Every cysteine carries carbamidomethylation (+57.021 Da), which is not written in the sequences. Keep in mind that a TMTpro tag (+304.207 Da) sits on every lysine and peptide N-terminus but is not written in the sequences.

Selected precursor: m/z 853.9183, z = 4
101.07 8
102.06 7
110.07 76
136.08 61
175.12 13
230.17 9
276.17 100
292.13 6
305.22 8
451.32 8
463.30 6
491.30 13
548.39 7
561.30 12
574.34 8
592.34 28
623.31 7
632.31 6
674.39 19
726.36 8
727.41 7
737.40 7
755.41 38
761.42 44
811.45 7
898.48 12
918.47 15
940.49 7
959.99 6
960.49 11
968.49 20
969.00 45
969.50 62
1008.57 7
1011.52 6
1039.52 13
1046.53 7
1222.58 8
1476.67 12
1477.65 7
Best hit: WTYYQAEDDPGREQTGLEAHSLGLDTR
Match probability: 0.99
Mods: only the fixed ones | Precursor mass error: +4.4 ppm | Backbone bonds with an ion: 13 of 26 | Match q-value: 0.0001 | From protein: Lanosterol synthase (Lss, Q8BLN5) | Order taken from the database: A6-D9, P10-E18, G23-D25
Peaks accounted for: y1+ 175.12, y2+ 276.17, y5+ 561.30, y6+ 674.39, y7+ 761.42, y8+ 898.48, y18++ 969.00, b1+ 491.30, b2+ 592.34, b3+ 755.41, b4+ 918.47, b5+ 1046.53, b9+ 1476.67, b18++ 1222.58, y18-H2O++ 959.99, y18-NH3++ 960.49, b2-H2O+ 574.34, b3-H2O+ 737.40, a1+ 463.30, a3+ 727.41, int. YQ 292.13, Imm-Q 101.07, Imm-E 102.06, Imm-H 110.07, Imm-Y 136.08, whole tag 305.22, y18++ iso1 969.50

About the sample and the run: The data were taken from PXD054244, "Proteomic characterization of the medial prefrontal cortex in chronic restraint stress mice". The sample is from Mus musculus. Conditions of this sample: material: medial prefrontal cortex. The peptides result from digestion with trypsin. The spectra were recorded on Orbitrap Fusion Lumos.